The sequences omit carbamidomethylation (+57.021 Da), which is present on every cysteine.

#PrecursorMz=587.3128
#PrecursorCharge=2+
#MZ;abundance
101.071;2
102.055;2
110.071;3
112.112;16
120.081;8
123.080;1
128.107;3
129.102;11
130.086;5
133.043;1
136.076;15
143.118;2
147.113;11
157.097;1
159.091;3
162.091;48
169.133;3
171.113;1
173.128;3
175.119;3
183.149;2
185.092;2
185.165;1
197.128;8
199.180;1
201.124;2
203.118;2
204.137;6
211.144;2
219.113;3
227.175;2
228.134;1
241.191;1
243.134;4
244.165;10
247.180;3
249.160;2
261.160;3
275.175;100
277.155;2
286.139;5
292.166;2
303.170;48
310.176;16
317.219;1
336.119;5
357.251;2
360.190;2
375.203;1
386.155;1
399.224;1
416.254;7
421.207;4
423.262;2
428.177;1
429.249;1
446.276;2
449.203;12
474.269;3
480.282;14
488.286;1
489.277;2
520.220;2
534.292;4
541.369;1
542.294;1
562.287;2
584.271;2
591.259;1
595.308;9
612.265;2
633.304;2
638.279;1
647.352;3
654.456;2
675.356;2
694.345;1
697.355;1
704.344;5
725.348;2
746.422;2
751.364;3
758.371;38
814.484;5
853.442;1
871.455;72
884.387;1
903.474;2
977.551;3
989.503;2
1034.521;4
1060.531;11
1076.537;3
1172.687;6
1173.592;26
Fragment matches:
y1 +K 147.113
y2 +Y 310.176
y3 +L 423.262
y4 +G 480.282
y5 +D 595.308
y6 +Y 758.371
y7 +I 871.455
y8 +Y 1034.521
b2 +[Delta:H(2)C(2)]-IY 303.170
b3 +I 416.254
b5 +YD 694.345
b6 +G 751.364
y1-H2O 129.102
y1-NH3 130.086
y2-H2O 292.166
y7-H2O 853.442
a1 112.112
a2 275.175
internal GL-CO 143.118
internal GL 171.113
internal YI-CO 249.160
internal YI 277.155
internal DGL 286.139
internal YDG 336.119
internal IYDG 449.203
Y immonium 136.076
First choice: [Delta:H(2)C(2)]-IYIYDGLYK [more likely than not, 70%] or another sequence or form [less likely, 30%]
Neutral mass: 1172.611 Da

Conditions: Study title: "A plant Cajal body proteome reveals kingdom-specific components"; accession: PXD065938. The sample was obtained from Nicotiana benthamiana. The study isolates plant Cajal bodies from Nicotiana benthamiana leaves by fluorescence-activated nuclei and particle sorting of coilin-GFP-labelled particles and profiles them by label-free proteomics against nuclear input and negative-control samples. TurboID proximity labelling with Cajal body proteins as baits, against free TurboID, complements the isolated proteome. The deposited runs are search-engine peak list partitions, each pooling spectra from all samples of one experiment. Sample conditions: material: leaf nuclear fractions and isolated Cajal bodies; extract: fluorescence-activated sorted nuclei and particles, crosslink reversed; method: label-free, Orbitrap Exploris 480, top20 HCD; pooled peak list. Digestion was done with trypsin. Where isotope peaks gave a fragment's charge, it was converted to its singly charged m/z.